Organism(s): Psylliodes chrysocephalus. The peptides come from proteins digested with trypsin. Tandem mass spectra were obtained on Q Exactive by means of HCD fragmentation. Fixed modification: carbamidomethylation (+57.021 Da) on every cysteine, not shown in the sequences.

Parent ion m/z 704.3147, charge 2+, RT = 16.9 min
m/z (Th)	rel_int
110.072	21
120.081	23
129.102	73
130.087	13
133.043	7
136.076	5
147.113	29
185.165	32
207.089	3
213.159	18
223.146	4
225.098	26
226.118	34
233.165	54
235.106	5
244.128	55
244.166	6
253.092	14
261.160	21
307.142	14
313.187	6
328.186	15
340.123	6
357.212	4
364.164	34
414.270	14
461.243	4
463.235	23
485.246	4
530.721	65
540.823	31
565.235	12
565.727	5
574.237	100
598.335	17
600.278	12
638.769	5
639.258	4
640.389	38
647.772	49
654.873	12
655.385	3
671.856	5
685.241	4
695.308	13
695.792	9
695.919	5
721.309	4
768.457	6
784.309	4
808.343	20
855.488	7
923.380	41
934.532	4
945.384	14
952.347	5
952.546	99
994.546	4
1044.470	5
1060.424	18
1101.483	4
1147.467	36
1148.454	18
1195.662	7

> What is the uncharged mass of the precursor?
The neutral mass is 1406.615 Da, from (m/z − 1.00728) × 2.

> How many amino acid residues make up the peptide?
Number of residues: 12.

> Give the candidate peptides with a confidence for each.
IFSHDSEEVGCK
P(correct): 0.99

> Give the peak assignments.
110.072 = Imm-H | 120.081 = Imm-F | 129.102 = y1-H2O | 130.087 = y1-NH3 | 133.043 = Imm-C(cam) | 147.113 = y1 | 207.089 = internal-SH-H2O | 225.098 = internal-SH | 233.165 = a2 | 235.106 = internal-FS | 253.092 = internal-HD | 261.160 = b2 | 307.142 = y2 | 340.123 = internal-SHD | 364.164 = y3 | 463.235 = y4 | 485.246 = b4 | 530.721 = y9++ | 565.235 = y10-H2O++ | 565.727 = y10-NH3++ | 574.237 = y10++ | 600.278 = b5 | 638.769 = y11-H2O++ | 639.258 = y11-NH3++ | 647.772 = y11++ | 695.308 = parent-H2O++ | 695.792 = parent-NH3++ | 721.309 = y6 | 808.343 = y7 | 923.380 = y8 | 945.384 = b8 | 1044.470 = b9 | 1060.424 = y9 | 1101.483 = b10 | 1147.467 = y10

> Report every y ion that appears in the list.
y1, y2, y3, y4, y6, y7, y8, y9, y10 and y11.